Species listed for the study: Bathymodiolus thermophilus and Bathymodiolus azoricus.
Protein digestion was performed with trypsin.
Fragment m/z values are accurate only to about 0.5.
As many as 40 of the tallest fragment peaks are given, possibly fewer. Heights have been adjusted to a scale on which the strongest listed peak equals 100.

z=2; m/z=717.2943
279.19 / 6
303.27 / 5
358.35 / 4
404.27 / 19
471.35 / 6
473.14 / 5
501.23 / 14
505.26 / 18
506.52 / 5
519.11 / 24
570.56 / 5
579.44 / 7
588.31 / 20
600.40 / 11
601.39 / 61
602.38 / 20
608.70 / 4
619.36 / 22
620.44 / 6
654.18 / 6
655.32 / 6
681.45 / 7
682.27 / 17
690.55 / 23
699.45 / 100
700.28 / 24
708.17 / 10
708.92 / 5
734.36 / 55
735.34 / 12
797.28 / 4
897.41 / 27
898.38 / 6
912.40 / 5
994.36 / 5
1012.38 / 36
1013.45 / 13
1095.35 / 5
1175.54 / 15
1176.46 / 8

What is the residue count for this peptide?
It has 11 residues.

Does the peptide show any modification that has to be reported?
Modifications to report: none.

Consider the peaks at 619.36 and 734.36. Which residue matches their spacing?
The separation is 115.00, consistent with aspartate (D) at residue mass 115.03.

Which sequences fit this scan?
EEYDYDNTTQR (prob. 99%)

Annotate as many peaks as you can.
mz,ion
303.27,y2
404.27,y3
505.26,y4
519.11,b4-H2O
579.44,y9-H2O²⁺
588.31,y9²⁺
619.36,y5
620.44,y5 M+1
682.27,b5-H2O
700.28,b5
708.17,precursor-H2O²⁺
734.36,y6
735.34,y6 M+1
797.28,b6-H2O
897.41,y7
898.38,y7 M+1
912.40,b7-NH3
994.36,y8-H2O
1012.38,y8
1013.45,y8 M+1
1175.54,y9
1176.46,y9 M+1